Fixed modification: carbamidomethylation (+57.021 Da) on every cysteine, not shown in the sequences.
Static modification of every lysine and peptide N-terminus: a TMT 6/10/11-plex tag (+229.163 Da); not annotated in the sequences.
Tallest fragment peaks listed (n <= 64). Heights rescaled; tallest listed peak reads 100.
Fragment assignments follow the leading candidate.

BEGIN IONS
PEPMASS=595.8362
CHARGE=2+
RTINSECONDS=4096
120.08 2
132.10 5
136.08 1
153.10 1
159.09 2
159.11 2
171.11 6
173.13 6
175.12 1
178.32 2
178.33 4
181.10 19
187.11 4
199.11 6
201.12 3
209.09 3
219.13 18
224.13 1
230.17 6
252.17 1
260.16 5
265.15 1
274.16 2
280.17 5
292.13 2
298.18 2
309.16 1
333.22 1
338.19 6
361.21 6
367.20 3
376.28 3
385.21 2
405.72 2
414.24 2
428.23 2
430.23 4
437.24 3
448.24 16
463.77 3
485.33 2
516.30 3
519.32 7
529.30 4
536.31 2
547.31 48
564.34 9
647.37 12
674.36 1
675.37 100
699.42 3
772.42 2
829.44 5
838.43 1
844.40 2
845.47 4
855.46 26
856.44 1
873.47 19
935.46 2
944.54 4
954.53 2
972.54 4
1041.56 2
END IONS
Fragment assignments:
675.37 → b4
547.31 → b3
855.46 → b6-18
181.10 → internal PT-18
873.47 → b6
219.13 → y2
448.24 → b2
647.37 → a4
519.32 → a3
230.17 → cleaved tag
199.11 → internal PT
361.21 → b1
171.11 → internal PT-28
132.10 → y1
280.17 → internal PTV-18
430.23 → b2-18
972.54 → b7
187.11 → internal SV
529.30 → b3-18
944.54 → a7
201.12 → y2-18
516.30 → y5
954.53 → b7-18
159.11 → internal SV-28
385.21 → internal PTVS
1041.56 → b8-18
772.42 → b5
298.18 → internal PTV
333.22 → a1
856.44 → b6-17
Possible identities:
  MSVQPTVSL (99%)
Mods: only the fixed ones
Precursor mass error: -0.1 ppm
Matched intensity: 79%
Backbone bonds with an ion: 8 of 8
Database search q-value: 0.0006
From protein: Nucleophosmin (NPM1, P06748)
Residues: 81-89
Measured neutral mass: 1189.658 Da

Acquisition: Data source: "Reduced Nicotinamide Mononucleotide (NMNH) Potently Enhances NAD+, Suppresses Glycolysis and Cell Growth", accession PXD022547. Biological source: Homo sapiens. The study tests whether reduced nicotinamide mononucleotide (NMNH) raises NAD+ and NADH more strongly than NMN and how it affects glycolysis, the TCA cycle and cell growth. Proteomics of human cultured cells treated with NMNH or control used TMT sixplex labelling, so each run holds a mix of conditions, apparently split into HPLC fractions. Conditions of this sample: material: cultured cells. The protein sample was treated with trypsin for digestion. These are HCD spectra acquired on Orbitrap Fusion Lumos.